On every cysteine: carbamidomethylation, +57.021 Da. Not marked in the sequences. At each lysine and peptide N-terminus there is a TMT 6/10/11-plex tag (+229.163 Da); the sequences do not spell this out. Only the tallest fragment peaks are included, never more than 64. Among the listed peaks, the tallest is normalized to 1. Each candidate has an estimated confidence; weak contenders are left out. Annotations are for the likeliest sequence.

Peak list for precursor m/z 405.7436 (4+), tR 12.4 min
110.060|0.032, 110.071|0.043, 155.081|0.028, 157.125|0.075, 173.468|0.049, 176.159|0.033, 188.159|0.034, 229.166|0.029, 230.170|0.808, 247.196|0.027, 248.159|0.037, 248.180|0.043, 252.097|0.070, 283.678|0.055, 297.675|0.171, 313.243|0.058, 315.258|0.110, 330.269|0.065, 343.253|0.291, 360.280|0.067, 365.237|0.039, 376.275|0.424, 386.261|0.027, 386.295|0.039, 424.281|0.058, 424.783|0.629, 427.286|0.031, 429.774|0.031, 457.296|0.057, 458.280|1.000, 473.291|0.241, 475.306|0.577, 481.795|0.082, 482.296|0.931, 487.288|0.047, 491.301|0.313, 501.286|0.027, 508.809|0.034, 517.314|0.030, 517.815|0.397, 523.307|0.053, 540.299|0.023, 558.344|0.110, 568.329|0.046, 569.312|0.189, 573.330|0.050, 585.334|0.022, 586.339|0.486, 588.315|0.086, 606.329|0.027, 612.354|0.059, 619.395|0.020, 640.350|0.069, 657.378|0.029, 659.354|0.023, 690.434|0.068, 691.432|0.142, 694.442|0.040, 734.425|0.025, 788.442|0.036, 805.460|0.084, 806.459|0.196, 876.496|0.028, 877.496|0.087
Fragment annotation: 230.170 -> intact tag; 315.258 -> a_1; 343.253 -> b_1; 376.275 -> y_1; 424.783 -> y_3++; 458.280 -> b_2; 473.291 -> y_2-H2O; 482.296 -> y_4++; 491.301 -> y_2; 508.809 -> y_5-H2O++; 517.815 -> y_5++; 558.344 -> a_3; 568.329 -> b_3-H2O; 569.312 -> b_3-NH3; 573.330 -> y_6-NH3++; 586.339 -> b_3; 588.315 -> int(DKD); 640.350 -> b_4-NH3; 657.378 -> b_4; 659.354 -> int(ADKD)
Interpretation: LDQADKDK
Probability: 99%
Mods: only the fixed ones
Cleavages seen: 7 of 7
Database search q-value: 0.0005
Source protein: Heat shock protein 70-like protein (CTHT_0007430, G0RYP6)
Residues: 561-568

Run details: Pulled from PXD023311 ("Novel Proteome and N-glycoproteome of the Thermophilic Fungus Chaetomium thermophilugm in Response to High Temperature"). The sample is from Thermochaetoides thermophila. Experimental condition: strain: CGMCC 3.17990; material: mycelium; medium: CCM medium; time: 3 days growth; temperature: 30, 50 and 55 °C mixed in one TMT set; fraction: 12. The sample was digested using trypsin. Recorded with HCD fragmentation (instrument: Q Exactive Plus).